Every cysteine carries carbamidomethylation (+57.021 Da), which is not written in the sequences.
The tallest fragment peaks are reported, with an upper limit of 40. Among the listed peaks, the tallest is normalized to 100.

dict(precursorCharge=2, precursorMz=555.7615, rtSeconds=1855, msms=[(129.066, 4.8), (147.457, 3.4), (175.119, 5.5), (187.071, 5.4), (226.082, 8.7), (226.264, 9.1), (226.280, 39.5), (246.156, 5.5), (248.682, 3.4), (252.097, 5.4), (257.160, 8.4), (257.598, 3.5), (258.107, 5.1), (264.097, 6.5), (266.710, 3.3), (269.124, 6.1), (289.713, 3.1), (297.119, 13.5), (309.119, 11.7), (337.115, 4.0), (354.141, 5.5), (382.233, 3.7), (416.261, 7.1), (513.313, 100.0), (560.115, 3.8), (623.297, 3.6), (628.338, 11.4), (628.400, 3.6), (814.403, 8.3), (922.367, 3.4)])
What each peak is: y1 175.119, y2 246.156, y4 416.261, y5 513.313, y5++ 257.160, y6 628.338, y8 814.403, b2 226.082, b3 297.119, b4 354.141, b4-NH3 337.115, a3 269.124, internal AG 129.066, internal GE 187.071, internal AGE 258.107
Peptide candidates:
* [Glu->pyro-Glu]-ENAGEDPGLAR [moderate]
Measured neutral mass: 1109.508 Da

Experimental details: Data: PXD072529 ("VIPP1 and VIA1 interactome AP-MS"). Species in the dataset: Synechocystis sp. PCC 6803 and Chlamydomonas reinhardtii. Recorded for this sample: extract: co-immunoprecipitation eluate, in-gel trypsin digest. Protein digestion was performed with trypsin. Fragmentation technique: HCD.